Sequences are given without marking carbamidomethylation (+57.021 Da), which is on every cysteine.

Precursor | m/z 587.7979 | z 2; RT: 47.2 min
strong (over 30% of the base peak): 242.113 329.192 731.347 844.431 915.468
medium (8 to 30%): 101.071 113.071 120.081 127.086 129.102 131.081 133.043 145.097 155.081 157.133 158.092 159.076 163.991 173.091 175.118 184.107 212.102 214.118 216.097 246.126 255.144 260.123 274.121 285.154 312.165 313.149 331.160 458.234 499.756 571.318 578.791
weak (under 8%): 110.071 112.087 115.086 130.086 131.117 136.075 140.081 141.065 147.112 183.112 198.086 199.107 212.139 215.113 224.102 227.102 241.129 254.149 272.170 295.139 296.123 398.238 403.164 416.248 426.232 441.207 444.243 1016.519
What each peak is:
y1 +R: 175.118
y2 +P: 272.170
y3 +G: 329.192
y4 +E: 458.234
y5 +I: 571.318
y6 +C: 731.347
y7 +I: 844.431
y8 +A: 915.468
y9 +T: 1016.519
b2 +TG: 159.076
b3 +T: 260.123
b4 +A: 331.160
b5 +I: 444.243
y1-NH3: 158.092
y2-NH3: 255.144
y3-NH3: 312.165
y4-NH3: 441.207
y9-H2O++: 499.756
b2-H2O: 141.065
b3-H2O: 242.113
b4-H2O: 313.149
b5-H2O: 426.232
a2: 131.081
a5: 416.248
precursor-H2O++: 578.791
int. GP-CO: 127.086
int. TA-CO: 145.097
int. GP: 155.081
int. TA: 173.091
int. IC-CO: 246.126
int. IC: 274.121
int. CIE: 403.164
imm. R-NH3: 112.087
imm. C(cam): 133.043
Match: TGTAICIEGPR, probability 99%
Modifications: only the fixed ones
Formula: C48H83N15O17S
Precursor error: +0.0 ppm
Intensity explained: 74%
Order not fixed by the main ion series: T1-G2

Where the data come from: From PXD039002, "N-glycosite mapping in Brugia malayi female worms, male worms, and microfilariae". The biological source of the sample is Brugia malayi. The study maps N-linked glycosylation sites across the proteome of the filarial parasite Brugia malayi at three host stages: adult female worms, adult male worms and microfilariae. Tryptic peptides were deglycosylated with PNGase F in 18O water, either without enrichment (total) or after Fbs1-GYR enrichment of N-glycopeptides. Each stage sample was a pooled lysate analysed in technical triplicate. Sample details: material: microfilariae; time: microfilariae; treatment: PNGase F deglycosylation in 18O water; extract: total tryptic peptides (no enrichment). Enzymatic digestion was performed using trypsin. MS2 spectra: HCD, acquired on Q Exactive.